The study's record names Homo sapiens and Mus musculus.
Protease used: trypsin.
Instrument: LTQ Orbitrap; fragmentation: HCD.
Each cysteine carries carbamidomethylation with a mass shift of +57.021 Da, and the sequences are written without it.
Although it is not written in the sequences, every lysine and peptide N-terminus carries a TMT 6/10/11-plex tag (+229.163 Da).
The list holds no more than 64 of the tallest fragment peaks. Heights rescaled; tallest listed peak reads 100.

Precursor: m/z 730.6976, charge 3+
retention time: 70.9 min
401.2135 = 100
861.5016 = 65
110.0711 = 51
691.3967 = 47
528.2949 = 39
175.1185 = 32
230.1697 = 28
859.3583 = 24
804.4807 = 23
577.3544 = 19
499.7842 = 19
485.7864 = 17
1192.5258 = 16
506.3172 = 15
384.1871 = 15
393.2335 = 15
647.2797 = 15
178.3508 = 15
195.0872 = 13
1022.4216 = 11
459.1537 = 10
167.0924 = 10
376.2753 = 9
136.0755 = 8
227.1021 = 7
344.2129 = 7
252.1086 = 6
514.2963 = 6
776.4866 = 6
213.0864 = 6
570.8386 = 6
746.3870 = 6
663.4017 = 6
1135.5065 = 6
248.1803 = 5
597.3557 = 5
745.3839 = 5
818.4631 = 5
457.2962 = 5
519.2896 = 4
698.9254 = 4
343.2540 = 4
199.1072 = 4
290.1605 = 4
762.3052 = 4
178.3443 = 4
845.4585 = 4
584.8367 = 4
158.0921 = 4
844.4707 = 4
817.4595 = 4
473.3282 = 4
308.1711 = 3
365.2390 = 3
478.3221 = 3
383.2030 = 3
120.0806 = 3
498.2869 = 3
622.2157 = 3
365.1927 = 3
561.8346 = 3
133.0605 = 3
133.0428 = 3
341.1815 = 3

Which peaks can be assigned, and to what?
* 175.1185 = y1
* 401.2135 = y3
* 647.2797 = y5
* 762.3052 = y6
* 859.3583 = y7
* 1022.4216 = y8
* 1135.5065 = y9
* 1192.5258 = y10
* 393.2335 = b1
* 506.3172 = b2
* 577.3544 = b3
* 691.3967 = b4
* 804.4807 = b5
* 861.5016 = b6
* 499.7842 = b7(2+)
* 528.2949 = b8(2+)
* 584.8367 = b9(2+)
* 158.0921 = y1-NH3
* 383.2030 = y3-H2O
* 384.1871 = y3-NH3
* 844.4707 = b6-NH3
* 519.2896 = b8-H2O(2+)
* 365.2390 = a1
* 478.3221 = a2
* 663.4017 = a4
* 776.4866 = a5
* 167.0924 = internal GH-CO
* 195.0872 = internal GH
* 199.1072 = internal PE-CO
* 213.0864 = internal PD
* 227.1021 = internal PE
* 252.1086 = internal GHG
* 308.1711 = internal LGH
* 365.1927 = internal LGHG
* 459.1537 = internal PDMD
* 110.0711 = imm H
* 136.0755 = imm Y
* 230.1697 = intact tag

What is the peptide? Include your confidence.
YIANLGHGLYPDMDPER
P(correct): 99%

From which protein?
Uroporphyrinogen decarboxylase (Urod, P70697, Mus musculus), residues 333 to 349.